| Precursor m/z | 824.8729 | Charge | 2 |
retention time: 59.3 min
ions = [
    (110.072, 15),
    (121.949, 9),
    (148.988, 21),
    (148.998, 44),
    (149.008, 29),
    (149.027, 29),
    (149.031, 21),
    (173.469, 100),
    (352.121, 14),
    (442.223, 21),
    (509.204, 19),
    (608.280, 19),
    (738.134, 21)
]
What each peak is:
y4: 509.204
y5 +V: 608.280
imm. H: 110.072
Best hit: FNAHGDANTIVC[Carboxymethyl]NSK
Posterior probability: 0.60
Measured neutral mass: 1647.731 Da

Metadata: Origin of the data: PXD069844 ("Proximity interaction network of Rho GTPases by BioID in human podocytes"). The sample derives from Homo sapiens. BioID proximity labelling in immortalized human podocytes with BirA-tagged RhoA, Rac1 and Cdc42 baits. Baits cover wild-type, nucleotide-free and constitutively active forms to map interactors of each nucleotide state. Experimental condition: material: immortalized podocytes, streptavidin pulldown; treatment: BioID bait Rac1; genotype: wild type. Protein digestion was performed with trypsin. The instrument was Orbitrap Fusion.